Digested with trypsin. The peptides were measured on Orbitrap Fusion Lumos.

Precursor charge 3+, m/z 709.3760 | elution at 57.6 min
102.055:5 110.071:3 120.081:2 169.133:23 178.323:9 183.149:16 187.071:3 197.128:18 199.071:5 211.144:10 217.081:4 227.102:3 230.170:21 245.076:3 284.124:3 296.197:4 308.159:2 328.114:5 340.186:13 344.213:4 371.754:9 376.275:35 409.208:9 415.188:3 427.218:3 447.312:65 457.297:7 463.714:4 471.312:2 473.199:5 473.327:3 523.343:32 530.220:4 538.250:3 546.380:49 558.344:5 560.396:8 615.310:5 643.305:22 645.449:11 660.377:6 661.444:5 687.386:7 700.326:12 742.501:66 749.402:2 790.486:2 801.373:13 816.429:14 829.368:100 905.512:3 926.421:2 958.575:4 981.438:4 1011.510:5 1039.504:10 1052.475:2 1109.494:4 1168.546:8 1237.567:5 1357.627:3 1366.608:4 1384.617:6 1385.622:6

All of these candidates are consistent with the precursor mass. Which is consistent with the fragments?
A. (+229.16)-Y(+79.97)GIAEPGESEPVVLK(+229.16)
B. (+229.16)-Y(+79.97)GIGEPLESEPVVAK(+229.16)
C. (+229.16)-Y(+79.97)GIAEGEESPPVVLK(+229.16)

(+229.16)-Y(+79.97)GIGEPLESEPVVAK(+229.16) (B).

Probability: 99%
Fragment matches:
  102.06 immonium E
  169.13 internal PV-CO
  183.15 internal PL-CO
  187.07 internal GE
  197.13 internal PV
  199.07 internal ES-H2O
  211.14 internal PL
  217.08 internal ES
  227.10 internal EP
  230.17 whole tag
  284.12 internal GEP
  296.20 internal PVV
  340.19 internal EPL
  371.75 y5++
  376.28 y1
  427.22 internal PLES
  447.31 y2
  473.20 b1
  530.22 b2
  546.38 y3
  615.31 a3
  643.31 b3
  645.45 y4
  700.33 b4
  742.50 y5
  801.37 a5
  829.37 b5
  926.42 b6
  958.58 y7
  1011.51 a7
  1039.50 b7
  1168.55 b8
  1237.57 b9-H2O
  1366.61 b10-H2O
  1384.62 b10
  1385.62 b10 13C